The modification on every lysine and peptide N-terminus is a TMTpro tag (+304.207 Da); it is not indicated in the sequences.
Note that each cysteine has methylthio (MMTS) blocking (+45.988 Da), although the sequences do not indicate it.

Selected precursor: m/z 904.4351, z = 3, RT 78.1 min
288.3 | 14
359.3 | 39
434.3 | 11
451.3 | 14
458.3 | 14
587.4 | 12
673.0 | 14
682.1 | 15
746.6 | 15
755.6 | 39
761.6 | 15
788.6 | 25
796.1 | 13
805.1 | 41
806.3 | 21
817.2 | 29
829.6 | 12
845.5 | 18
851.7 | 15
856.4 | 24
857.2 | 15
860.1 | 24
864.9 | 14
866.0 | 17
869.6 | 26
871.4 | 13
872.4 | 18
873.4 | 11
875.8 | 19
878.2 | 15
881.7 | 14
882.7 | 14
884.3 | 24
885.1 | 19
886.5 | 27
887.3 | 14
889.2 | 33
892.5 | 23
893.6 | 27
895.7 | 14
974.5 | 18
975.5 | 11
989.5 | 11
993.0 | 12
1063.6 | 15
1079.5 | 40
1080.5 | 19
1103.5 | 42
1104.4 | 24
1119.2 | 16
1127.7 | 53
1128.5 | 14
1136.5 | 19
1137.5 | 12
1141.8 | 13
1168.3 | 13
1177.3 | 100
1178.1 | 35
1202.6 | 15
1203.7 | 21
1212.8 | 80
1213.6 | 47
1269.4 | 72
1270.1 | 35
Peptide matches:
1) Q[+0.9840]LGDSSGEGPEFVEEEEEVALR, probability 0.99
Calculated monoisotopic mass: 2710.2782 Da; Bond coverage: 15 of 21; Protein match: Chromodomain-helicase-DNA-binding protein 4 (CHD4, Q14839); Position in protein: 81-102; Protein's organism: Homo sapiens; Residues the ladder does not order: L2-S6, P10-E11
Peak assignments: {"y2": 288.3, "y3": 359.3, "b1": 434.3, "y4": 458.3, "y5": 587.4, "b11-H2O++": 673.0, "b11++": 682.1, "b12++": 755.6, "y13++": 788.6, "b13++": 805.1, "y7": 845.5, "b14++": 869.6, "y15++": 881.7, "b6": 893.6, "y8": 974.5, "y8 M+1": 975.5, "b16-H2O++": 989.5, "b8": 1079.5, "b8 M+1": 1080.5, "y9": 1103.5, "y9 M+1": 1104.4, "b18++": 1127.7, "b9": 1136.5, "b9 M+1": 1137.5, "b19++": 1177.3, "y10": 1202.6, "b20-H2O++": 1203.7, "b20++": 1212.8, "b21++": 1269.4}

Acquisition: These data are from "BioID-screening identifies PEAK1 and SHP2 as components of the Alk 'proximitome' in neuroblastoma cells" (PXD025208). The sample was prepared from Homo sapiens. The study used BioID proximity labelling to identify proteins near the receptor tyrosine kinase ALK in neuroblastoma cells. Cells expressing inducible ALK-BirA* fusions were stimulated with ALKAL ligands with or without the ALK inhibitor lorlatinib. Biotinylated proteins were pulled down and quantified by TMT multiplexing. Experimental condition: strain: neuroblastoma cell line expressing inducible ALK-BirA*; material: cells; extract: streptavidin pull-down of biotinylated proteins. Enzyme used for proteolysis: trypsin. The peptide ions were fragmented by CID; the mass spectrometer was Orbitrap Fusion Lumos. Fragment masses are of low resolution, good to about 0.5 m/z.